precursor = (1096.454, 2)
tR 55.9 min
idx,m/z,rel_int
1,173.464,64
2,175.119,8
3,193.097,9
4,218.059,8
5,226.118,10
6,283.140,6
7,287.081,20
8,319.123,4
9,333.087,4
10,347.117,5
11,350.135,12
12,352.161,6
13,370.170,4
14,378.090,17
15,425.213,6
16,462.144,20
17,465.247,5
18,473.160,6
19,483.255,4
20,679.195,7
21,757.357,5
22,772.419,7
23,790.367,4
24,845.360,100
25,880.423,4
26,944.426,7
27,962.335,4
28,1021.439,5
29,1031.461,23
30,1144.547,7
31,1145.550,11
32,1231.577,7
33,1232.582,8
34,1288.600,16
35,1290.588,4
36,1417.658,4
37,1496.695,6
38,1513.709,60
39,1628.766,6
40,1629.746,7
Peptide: GC[+57.0215]C[+57.0215]WDPQGSISVPC[+57.0215]YYSR (prob. 99%)
Mods: carbamidomethylation on C2, carbamidomethylation on C3 and carbamidomethylation on C14
Molecular formula: C93H134N26O30S3
Matched intensity: 65%
Backbone bonds with an ion: 11 of 17
Order not fixed by the main ion series: G1-C2, W4-D5, P6-Q7, P13-Y15, Y16-S17
Assignments:
175.12 → y1
425.21 → y3
845.36 → y6
944.43 → y7
1031.46 → y8
1144.55 → y9
1231.58 → y10
1288.60 → y11
1513.71 → y13
757.36 → y13++
218.06 → b2
378.09 → b3
679.20 → b5
1496.70 → y13-NH3
226.12 → internal PQ
283.14 → internal PQG
319.12 → internal C[+57.0215]W-CO
347.12 → internal C[+57.0215]W
370.17 → internal PQGS
462.14 → internal C[+57.0215]WD
483.26 → internal PQGSI
1232.58 → y10 isotope

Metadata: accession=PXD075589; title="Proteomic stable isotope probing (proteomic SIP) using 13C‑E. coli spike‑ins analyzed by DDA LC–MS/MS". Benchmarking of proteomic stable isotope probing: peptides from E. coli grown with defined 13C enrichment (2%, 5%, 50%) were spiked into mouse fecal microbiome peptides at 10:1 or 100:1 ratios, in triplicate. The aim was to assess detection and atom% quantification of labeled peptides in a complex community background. The sample: organism: mouse gut microbiome with Escherichia coli spike-in; material: feces peptides spiked with E. coli peptides; treatment: 13C-labeled E. coli peptide spike-in; dose: 2 atom% 13C. The peptides come from proteins digested with trypsin. Tandem mass spectra were obtained on Orbitrap Fusion by means of HCD fragmentation.